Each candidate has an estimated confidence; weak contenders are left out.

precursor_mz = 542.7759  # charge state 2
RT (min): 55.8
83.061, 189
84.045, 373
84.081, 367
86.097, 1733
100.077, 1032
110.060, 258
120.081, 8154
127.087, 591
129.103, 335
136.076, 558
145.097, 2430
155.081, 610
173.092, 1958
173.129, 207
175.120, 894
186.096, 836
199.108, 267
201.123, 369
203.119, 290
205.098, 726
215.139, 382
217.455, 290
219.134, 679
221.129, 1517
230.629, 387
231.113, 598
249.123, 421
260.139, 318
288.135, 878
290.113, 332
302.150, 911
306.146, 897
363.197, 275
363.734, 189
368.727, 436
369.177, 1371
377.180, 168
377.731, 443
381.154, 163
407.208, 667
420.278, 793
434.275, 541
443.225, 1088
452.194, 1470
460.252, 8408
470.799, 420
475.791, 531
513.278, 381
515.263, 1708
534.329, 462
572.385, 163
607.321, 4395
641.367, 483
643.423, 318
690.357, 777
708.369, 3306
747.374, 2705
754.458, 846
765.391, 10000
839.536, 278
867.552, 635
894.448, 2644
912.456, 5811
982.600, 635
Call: ATFGTFPSTR, probability 99%
Molecular formula: C49H73N13O15 | Monoisotopic mass: 1083.5349 Da | Error: +2.2 ppm | Backbone bonds with an ion: 7 of 9 | From protein: Tectonic-1 (TCTN1, Q2MV58) | Residues: 43-52 | Observed mass: 1083.537 Da
Interpreted peaks:
y1: 175.120
y3: 363.197
y4: 460.252
y5: 607.321
y6: 708.369
y7: 765.391
y8: 912.456
b2: 173.092
b4: 377.180
y4-NH3: 443.225
y6-H2O: 690.357
y7-H2O: 747.374
y8-H2O: 894.448
b2-H2O: 155.081
b3-H2O: 302.150
a2: 145.097
FG internal: 205.098
TF-CO internal: 221.129
TF-H2O internal: 231.113
TF internal: 249.123
TFG-H2O internal: 288.135
TFG internal: 306.146
immonium F: 120.081

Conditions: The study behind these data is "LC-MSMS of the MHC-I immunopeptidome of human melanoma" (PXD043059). The sample derives from Homo sapiens. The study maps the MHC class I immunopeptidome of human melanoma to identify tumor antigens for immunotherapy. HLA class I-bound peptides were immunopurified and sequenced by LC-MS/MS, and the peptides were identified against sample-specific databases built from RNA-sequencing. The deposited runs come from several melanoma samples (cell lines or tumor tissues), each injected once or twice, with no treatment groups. Recorded for this sample: extract: MHC class I immunoprecipitated peptides. Keep in mind that nobody digested this sample with a protease before measuring it. The spectra were recorded on orbitrap.